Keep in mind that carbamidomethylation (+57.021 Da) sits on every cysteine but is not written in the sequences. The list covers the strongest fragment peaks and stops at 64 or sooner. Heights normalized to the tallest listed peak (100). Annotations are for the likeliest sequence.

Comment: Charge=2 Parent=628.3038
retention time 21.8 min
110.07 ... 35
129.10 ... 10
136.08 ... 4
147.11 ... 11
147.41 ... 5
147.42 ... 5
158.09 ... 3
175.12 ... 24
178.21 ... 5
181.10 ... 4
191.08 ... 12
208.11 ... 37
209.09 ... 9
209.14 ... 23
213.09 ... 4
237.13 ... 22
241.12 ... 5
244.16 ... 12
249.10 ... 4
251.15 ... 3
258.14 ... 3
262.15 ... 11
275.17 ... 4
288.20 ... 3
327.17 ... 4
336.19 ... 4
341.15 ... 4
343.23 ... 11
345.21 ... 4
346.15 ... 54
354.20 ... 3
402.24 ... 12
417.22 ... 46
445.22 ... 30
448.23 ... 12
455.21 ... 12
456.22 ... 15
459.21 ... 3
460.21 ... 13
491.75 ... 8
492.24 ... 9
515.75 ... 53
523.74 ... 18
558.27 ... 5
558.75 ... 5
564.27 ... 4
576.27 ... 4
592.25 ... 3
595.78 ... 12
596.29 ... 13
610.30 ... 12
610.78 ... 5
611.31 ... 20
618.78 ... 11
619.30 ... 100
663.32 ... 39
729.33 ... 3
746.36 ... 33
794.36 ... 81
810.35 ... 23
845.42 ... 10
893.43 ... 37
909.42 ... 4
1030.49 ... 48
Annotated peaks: 175.12 y_1+ +R, 262.15 y_2+ +S, 448.23 y_3+ +W, 663.32 y_5+ +SQ, 794.36 y_6+ +M, 893.43 y_7+ +V, 1030.49 y_8+ +H, 515.75 y_8++, 564.27 y_9++ +P, 158.09 y_1-NH3+, 208.11 b_2-H2O+, 209.09 b_2-NH3+, 346.15 b_3-NH3+, 445.22 b_4-NH3+, 619.30 prec-H2O++, 209.14 internal HV-CO, 237.13 internal HV, 455.21 internal HVMS, 110.07 Imm-H
Best hit: QPHVMSQWSR, 99%
Modifications: none
Monoisotopic mass: 1254.5928 Da
Precursor error: +0.2 ppm
Cleavages seen: 8 of 9
Residues whose order the peaks leave open: S6-Q7

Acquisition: Sample details: run type: standard; material: synthetic tryptic peptide pool. The instrument in this experiment was Orbitrap Fusion ETD; ions were fragmented by HCD. The sample consists of synthetic peptides.